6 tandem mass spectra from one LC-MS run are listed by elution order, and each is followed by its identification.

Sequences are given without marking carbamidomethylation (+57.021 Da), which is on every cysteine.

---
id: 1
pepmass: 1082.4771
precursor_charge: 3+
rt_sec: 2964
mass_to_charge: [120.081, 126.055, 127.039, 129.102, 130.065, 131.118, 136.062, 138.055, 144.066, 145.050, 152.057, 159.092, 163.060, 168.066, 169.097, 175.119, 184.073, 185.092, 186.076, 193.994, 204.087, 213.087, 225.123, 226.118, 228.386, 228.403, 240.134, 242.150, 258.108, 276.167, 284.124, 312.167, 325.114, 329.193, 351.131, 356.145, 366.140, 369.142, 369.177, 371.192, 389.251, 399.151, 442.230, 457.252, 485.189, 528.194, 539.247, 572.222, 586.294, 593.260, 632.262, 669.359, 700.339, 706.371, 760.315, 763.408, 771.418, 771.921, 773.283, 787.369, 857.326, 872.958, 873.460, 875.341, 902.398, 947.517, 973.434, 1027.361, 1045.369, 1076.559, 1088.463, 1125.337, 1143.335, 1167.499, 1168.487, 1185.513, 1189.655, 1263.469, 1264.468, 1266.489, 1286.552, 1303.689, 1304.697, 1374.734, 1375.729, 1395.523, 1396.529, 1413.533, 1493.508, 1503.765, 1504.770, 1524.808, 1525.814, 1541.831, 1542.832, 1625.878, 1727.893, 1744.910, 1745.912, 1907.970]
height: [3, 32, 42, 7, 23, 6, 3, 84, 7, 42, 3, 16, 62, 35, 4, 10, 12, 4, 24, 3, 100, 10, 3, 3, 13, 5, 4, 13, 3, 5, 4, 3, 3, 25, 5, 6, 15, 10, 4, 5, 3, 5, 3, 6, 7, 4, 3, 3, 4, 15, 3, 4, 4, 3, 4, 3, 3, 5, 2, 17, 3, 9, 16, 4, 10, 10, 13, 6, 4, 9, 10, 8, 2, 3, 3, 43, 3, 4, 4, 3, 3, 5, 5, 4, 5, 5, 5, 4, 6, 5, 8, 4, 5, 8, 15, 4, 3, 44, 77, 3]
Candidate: LQEANLEGALN[+1702.5813]LTR at M+1, probability 90%
Molecular formula: C129H218N22O73
Precursor neutral mass: 3244.409 Da (M+1 peak)
Fragment matches:
138.055  oxonium HexNAc fragment
144.066  oxonium HexNAc fragment
168.066  oxonium HexNAc-2H2O
175.119  y1
186.076  oxonium HexNAc-H2O
204.087  oxonium HexNAc
225.123  b2-NH3
242.150  b2
258.108  internal-EGA
276.167  y2
366.140  oxonium HexHexNAc
371.192  b3
389.251  y3
442.230  b4
528.194  oxonium Hex2HexNAc
539.247  b5-NH3
669.359  b6
771.418  Y0++
771.921  Y0++ iso1
872.958  Y1++
873.460  Y1++ iso1
1541.831  Y0
1542.832  Y0 iso1
1744.910  Y1
1745.912  Y1 iso1

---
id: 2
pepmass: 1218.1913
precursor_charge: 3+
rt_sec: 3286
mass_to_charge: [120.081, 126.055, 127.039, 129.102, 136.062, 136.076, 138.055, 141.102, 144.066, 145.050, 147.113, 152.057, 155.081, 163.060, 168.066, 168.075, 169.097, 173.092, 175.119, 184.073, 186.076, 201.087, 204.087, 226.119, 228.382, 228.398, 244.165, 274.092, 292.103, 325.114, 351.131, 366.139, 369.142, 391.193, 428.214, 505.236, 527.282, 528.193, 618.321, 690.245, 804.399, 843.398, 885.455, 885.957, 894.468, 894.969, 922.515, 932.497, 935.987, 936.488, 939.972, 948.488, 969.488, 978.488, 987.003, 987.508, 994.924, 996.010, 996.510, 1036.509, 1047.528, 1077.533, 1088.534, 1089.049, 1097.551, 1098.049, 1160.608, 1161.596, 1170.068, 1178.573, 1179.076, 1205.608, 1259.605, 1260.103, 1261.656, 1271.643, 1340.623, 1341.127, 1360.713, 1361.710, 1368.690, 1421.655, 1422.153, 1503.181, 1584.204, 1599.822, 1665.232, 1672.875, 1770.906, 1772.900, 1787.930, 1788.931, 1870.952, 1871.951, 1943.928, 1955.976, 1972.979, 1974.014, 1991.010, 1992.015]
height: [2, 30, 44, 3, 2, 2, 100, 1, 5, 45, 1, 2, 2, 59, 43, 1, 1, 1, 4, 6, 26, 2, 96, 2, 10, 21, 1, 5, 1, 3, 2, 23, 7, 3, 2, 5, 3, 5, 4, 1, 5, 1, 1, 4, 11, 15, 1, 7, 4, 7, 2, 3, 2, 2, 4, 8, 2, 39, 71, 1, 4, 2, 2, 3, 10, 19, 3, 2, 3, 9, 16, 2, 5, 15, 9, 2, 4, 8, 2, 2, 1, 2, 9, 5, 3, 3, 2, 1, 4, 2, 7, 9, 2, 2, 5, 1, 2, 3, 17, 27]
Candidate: EALNVTLDKWINSER, glycosylated (about 1865 Da of glycan, composition uncertain), probability 90%
Precursor neutral mass: 3651.552 Da
Fragment matches:
138.055  oxonium HexNAc fragment
144.066  oxonium HexNAc fragment
168.066  oxonium HexNAc-2H2O
173.092  a2
175.119  y1
186.076  oxonium HexNAc-H2O
201.087  b2
204.087  oxonium HexNAc
366.139  oxonium HexHexNAc
391.193  y3
428.214  b4
505.236  y4
527.282  b5
528.193  oxonium Hex2HexNAc
618.321  y5
804.399  y6
894.468  Y0++
894.969  Y0++ iso1
932.497  y7
996.010  Y1++
996.510  Y1++ iso1
1047.528  y8
1097.551  Y2++
1098.049  Y2++ iso1
1160.608  y9
1178.573  Y3++
1179.076  Y3++ iso1
1259.605  Y4++
1260.103  Y4++ iso1
1261.656  y10
1340.623  Y5++
1341.127  Y5++ iso1
1360.713  y11
1361.710  y11 iso1
1787.930  Y0
1788.931  Y0 iso1
1991.010  Y1
1992.015  Y1 iso1

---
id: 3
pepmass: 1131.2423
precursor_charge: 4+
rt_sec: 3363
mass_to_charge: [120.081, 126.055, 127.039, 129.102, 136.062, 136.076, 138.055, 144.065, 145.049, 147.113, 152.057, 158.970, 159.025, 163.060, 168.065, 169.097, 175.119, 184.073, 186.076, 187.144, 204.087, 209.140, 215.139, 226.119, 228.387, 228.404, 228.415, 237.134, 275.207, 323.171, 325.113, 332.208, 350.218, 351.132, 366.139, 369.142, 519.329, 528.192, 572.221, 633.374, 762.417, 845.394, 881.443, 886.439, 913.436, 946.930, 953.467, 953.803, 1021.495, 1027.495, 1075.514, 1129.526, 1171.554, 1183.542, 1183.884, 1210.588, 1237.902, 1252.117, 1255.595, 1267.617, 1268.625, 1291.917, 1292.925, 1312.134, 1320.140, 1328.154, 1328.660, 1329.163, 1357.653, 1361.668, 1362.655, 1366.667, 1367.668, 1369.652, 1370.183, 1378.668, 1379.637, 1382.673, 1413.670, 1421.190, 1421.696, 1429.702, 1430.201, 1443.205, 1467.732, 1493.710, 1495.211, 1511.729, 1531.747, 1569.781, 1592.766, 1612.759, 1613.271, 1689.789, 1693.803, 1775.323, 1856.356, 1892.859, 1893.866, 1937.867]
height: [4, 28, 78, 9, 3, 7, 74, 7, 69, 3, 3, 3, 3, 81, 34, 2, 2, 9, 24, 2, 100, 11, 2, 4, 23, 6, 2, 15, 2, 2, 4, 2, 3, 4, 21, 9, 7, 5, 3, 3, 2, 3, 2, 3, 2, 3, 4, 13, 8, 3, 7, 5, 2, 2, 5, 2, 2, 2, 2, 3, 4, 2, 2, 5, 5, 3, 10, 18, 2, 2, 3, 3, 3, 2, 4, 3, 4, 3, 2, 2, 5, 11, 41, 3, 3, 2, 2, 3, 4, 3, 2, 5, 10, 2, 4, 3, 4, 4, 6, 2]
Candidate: HVICTSFN[+1864.6342]KTTVTCMLENPFKK at M+2, probability 90%
Molecular formula: C186H303N33O89S3
Precursor neutral mass: 4520.940 Da (M+2 peak)
Fragment matches:
120.081  immonium F
129.102  y1-H2O
138.055  oxonium HexNAc fragment
144.065  oxonium HexNAc fragment
147.113  y1
168.065  oxonium HexNAc-2H2O
186.076  oxonium HexNAc-H2O
204.087  oxonium HexNAc
209.140  a2
237.134  b2
275.207  y2
332.208  b3-H2O
350.218  b3
366.139  oxonium HexHexNAc
519.329  y4
528.192  oxonium Hex2HexNAc
633.374  y5
762.417  y6
845.394  b7
953.467  Y1+++
953.803  Y1+++ iso1
1171.554  b10-NH3
1267.617  y10
1268.625  y10 iso1
1328.154  Y0++
1328.660  Y0++ iso1
1329.163  Y0++ iso2
1429.702  Y1++
1430.201  Y1++ iso1
1467.732  y12

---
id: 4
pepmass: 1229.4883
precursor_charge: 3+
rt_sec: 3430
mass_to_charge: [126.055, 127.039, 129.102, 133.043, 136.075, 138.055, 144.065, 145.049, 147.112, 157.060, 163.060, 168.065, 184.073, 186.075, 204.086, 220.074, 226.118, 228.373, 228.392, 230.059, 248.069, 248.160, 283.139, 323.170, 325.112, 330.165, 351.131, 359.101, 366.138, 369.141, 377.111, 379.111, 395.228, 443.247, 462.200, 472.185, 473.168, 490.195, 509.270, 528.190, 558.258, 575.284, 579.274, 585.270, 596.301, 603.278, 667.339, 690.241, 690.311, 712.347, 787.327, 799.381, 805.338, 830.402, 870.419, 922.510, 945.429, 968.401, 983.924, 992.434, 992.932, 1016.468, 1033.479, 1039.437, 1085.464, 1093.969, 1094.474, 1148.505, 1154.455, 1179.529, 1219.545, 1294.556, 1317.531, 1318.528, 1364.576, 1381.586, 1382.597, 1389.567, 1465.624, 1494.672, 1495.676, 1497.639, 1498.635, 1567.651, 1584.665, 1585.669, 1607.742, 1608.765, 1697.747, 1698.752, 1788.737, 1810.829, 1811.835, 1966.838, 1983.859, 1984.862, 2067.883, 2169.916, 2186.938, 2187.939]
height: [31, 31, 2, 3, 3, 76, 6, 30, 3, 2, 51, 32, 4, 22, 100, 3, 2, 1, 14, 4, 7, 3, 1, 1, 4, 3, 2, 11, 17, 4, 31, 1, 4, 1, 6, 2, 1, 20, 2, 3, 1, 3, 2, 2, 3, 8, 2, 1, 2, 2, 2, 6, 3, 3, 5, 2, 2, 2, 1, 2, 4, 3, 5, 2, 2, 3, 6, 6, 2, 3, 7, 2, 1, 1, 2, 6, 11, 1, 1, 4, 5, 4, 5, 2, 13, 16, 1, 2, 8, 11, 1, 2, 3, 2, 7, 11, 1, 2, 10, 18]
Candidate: CSEILSDYADYASN[+1702.5813]FTK, probability 90%
Molecular formula: C150H232N22O82S
Precursor neutral mass: 3685.443 Da
Fragment matches:
129.102  y1-H2O
133.043  a1
136.075  immonium Y
138.055  oxonium HexNAc fragment
144.065  oxonium HexNAc fragment
147.112  y1
168.065  oxonium HexNAc-2H2O
186.075  oxonium HexNAc-H2O
204.086  oxonium HexNAc
220.074  a2
230.059  b2-H2O
248.069  b2
248.160  y2
330.165  internal-SEI
359.101  b3-H2O
366.138  oxonium HexHexNAc
377.111  b3
395.228  y3
443.247  internal-SEIL
462.200  a4
472.185  b4-H2O
490.195  b4
509.270  y4
528.190  oxonium Hex2HexNAc
575.284  a5
579.274  y5-NH3
585.270  b5-H2O
596.301  y5
603.278  b5
667.339  y6
690.311  b6
787.327  b7-H2O
805.338  b7
830.402  y7
945.429  y8
968.401  b8
992.434  Y0++
1016.468  y9
1039.437  b9
1093.969  Y1++
1094.474  Y1++ iso1
1154.455  b10
1179.529  y10
1294.556  y11
1317.531  b11
1318.528  b11 iso1
1381.586  y12
1494.672  y13
1495.676  y13 iso1
1607.742  y14
1983.859  Y0
1984.862  Y0 iso1
2186.938  Y1
2187.939  Y1 iso1

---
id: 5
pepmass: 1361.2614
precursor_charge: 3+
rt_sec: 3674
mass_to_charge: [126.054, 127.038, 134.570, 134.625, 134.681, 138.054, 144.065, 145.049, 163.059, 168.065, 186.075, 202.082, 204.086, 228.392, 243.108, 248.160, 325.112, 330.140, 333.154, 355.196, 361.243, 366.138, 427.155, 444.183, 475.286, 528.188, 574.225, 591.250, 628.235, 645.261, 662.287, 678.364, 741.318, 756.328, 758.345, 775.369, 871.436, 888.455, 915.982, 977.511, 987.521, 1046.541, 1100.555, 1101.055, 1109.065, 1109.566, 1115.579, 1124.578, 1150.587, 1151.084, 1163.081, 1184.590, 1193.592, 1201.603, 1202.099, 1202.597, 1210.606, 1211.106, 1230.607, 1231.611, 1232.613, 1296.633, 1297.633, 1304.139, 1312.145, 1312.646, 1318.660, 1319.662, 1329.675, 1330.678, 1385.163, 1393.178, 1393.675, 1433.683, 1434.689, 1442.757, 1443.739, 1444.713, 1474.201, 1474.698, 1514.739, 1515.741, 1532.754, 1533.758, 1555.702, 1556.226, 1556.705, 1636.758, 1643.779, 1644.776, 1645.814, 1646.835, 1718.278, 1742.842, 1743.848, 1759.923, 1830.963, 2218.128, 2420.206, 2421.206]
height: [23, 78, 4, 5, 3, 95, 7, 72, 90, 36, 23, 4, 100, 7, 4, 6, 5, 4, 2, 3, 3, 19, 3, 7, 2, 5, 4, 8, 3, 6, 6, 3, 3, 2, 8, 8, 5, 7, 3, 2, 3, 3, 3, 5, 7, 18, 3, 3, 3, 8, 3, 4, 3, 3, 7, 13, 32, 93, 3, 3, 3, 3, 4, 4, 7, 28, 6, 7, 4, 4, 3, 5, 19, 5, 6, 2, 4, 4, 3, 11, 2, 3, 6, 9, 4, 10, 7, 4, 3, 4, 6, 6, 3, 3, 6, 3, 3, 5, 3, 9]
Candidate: SNQNFALIVDGHFAEVN[+1864.6342]ITK, probability 90%
Molecular formula: C169H269N29O86
Protein match: Protein bark beetle isoform X1 (LOC118265475, A0A9R0EH76)
Position in protein: 1540-1559
Precursor neutral mass: 4080.762 Da
Fragment matches:
138.054  oxonium HexNAc fragment
144.065  oxonium HexNAc fragment
168.065  oxonium HexNAc-2H2O
186.075  oxonium HexNAc-H2O
202.082  b2
204.086  oxonium HexNAc
243.108  internal-NQ
248.160  y2
330.140  b3
333.154  internal-NFA
361.243  y3
366.138  oxonium HexHexNAc
427.155  b4-NH3
444.183  b4
475.286  y4
528.188  oxonium Hex2HexNAc
574.225  b5-NH3
591.250  b5
645.261  b6-NH3
662.287  b6
758.345  b7-NH3
775.369  b7
871.436  b8-NH3
888.455  b8
987.521  b9
1109.065  Y0++
1109.566  Y0++ iso1
1115.579  y10
1210.606  Y1++
1230.607  y11
1231.611  y11 iso1
1232.613  y11 iso2
1296.633  b12
1297.633  b12 iso1
1312.145  Y2++
1312.646  y12-NH3
1329.675  y12
1330.678  y12 iso1
1393.178  Y3++
1442.757  y13
1474.201  Y4++
1514.739  b14
1515.741  b14 iso1
1643.779  b15
1644.776  b15 iso1
1742.842  b16
1743.848  b16 iso1
2420.206  Y1
2421.206  Y1 iso1

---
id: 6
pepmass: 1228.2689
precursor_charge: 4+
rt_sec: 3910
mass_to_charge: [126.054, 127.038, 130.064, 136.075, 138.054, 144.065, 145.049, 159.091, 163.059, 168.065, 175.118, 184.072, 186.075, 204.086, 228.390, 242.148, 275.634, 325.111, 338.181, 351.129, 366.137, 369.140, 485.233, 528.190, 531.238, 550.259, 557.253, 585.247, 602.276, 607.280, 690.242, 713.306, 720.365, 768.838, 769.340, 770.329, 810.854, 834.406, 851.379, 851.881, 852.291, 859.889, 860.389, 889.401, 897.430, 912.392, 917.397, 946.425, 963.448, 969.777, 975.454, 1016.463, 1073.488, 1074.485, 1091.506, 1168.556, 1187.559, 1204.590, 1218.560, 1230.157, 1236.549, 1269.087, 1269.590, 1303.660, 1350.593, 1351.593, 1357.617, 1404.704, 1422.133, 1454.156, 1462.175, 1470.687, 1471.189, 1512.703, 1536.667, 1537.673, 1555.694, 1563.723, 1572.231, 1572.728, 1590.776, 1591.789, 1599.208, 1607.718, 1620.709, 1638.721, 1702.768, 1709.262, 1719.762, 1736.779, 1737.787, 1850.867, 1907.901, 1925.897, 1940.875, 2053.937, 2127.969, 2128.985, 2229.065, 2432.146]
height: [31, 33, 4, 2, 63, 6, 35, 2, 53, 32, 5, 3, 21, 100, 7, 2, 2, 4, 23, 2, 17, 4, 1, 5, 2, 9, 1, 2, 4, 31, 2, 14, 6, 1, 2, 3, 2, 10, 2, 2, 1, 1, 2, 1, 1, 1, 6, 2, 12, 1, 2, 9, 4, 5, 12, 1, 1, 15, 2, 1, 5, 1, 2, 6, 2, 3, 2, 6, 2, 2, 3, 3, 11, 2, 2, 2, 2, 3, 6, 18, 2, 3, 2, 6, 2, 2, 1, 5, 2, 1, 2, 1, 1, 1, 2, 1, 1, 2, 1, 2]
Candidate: NGSIEYDGSFNINTGASDFSQLGNVHEWR, glycosylated (about 1696 Da of glycan, composition uncertain), probability 90%
Precursor neutral mass: 4909.046 Da
Fragment matches:
136.075  immonium Y
138.054  oxonium HexNAc fragment
144.065  oxonium HexNAc fragment
159.091  immonium W
168.065  oxonium HexNAc-2H2O
175.118  y1
186.075  oxonium HexNAc-H2O
204.086  oxonium HexNAc
366.137  oxonium HexHexNAc
528.190  oxonium Hex2HexNAc
897.430  y7
946.425  Y3++++
1218.560  y22++
1357.617  y24++
1422.133  y25++
1470.687  y12-NH3
1607.718  Y0++
1702.768  y15
1709.262  Y1++
2127.969  y19-NH3
2128.985  y19-NH3 iso1

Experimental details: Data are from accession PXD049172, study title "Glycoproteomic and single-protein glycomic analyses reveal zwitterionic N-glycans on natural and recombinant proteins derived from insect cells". Species listed for the study: Spodoptera frugiperda and Trichoplusia ni. Qualitative glycoproteomic survey of the native N-glycoproteome of insect cell lines used for recombinant protein production, looking for non-human glycan features such as phosphorylcholine and glucuronic acid. Whole-cell tryptic digests were enriched for glycopeptides by ion-pairing HILIC, and individual fractions were analysed by LC-MS/MS. These runs are fractions of a single pooled Sf9 sample. Sample details: strain: Sf9; material: whole cell lysate; medium: IPL-41 medium without additives; time: 4 days; extract: tryptic glycopeptides, IP-HILIC enriched; fraction: IP-HILIC fraction 35. The digesting enzyme was trypsin. The instrument used was Orbitrap Exploris 480.